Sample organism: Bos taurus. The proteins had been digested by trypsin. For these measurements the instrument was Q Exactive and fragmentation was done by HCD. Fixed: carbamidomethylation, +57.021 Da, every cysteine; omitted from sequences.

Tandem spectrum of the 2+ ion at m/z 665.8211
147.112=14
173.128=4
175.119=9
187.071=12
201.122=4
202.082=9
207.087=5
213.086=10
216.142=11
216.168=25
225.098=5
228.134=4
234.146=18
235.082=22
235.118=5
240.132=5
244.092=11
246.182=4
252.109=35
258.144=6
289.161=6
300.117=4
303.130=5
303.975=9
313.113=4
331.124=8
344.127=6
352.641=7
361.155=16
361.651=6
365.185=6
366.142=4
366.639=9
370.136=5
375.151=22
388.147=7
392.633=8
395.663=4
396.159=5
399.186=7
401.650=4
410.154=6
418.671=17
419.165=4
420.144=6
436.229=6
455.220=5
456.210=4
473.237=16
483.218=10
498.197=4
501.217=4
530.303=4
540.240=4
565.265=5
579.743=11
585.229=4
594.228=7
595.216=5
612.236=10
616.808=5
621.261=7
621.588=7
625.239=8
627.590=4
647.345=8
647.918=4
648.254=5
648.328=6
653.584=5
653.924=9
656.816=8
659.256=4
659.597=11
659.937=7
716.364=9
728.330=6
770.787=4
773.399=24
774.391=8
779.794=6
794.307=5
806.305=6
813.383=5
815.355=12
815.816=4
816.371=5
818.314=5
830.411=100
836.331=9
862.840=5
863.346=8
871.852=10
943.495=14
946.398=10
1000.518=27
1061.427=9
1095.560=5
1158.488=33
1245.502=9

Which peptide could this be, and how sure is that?
* SGGEGLGGGEQLNR: 0.99

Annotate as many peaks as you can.
y8 830.411
y10 1000.518
y9 943.495
int(GGE) 244.092
b6-18 483.218
y1 175.119
y6 716.364
b3 202.082
prec-18(2+) 656.816
b4 331.124
b5 388.147
y2 289.161
b5-18 370.136
y8-17 813.383
a4 303.130
y4 530.303
b4-18 313.113
int(GLG) 228.134
b7-18 540.240

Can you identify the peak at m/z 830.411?
The signal at m/z 830.411 corresponds to y8, namely the last 8 residues (GGGEQLNR), charge 1+.

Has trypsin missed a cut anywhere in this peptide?
Missed sites: 0.